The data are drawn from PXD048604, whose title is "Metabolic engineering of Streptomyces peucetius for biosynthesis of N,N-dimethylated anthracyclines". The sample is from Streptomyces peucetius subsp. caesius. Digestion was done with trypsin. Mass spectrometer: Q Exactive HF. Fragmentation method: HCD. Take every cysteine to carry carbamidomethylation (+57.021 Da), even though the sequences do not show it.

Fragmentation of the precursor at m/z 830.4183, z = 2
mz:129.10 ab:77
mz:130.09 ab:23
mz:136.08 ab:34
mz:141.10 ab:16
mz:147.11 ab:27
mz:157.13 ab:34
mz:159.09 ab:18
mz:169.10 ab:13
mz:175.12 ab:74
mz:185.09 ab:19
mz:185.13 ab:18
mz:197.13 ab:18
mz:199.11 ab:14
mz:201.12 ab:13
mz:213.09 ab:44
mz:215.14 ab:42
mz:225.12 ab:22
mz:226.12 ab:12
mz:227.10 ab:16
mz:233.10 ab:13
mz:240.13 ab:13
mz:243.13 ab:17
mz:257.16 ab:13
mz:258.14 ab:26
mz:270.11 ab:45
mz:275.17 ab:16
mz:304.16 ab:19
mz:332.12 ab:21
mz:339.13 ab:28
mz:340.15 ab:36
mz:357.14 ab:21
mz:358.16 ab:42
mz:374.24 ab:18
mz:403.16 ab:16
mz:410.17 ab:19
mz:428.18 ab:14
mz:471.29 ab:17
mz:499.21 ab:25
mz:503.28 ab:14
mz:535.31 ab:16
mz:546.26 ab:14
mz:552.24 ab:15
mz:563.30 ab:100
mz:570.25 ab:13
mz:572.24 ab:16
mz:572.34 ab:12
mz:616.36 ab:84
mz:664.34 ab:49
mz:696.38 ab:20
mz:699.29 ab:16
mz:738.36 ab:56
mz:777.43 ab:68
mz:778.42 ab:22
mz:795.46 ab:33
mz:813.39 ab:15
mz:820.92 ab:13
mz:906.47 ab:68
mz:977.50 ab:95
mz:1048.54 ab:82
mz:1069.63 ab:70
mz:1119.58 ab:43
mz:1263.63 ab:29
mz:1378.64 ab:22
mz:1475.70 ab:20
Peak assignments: imm(Y) 136.08, a2 157.13, y1 175.12, internal-PD-CO 185.09, b2 185.13, internal-LT-H2O 197.13, internal-TP 199.11, internal-PD 213.09, internal-LT 215.14, internal-EL-H2O 225.12, internal-PGA 226.12, internal-EL 243.13, internal-PDG 270.11, internal-PDGS 357.14, internal-PDGSA 428.18, internal-PDGSAA 499.21, y5-NH3 546.26, y5 563.30, y6 664.34, y15++ 738.36, y7 777.43, y8 906.47, y9 977.50, y10 1048.54, y11 1119.58, y13 1263.63
Peptide: ALPDGSAAAELTPGAYR
Match confidence: fairly high
Molecular formula: C72H114N20O25
Precursor error: -2.6 ppm
Explained intensity: 54%
Cleavages seen: 10 of 16
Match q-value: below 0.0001
Source protein: ABC transporter ATP-binding protein (OGH68_08335, A0ABY6I3D5)
Location: 244-260
Species: Streptomyces peucetius
Neutral mass: 1658.822 Da
Stretches of unproven order: A1-L2, P3-D4, G5-S6, P13-Y16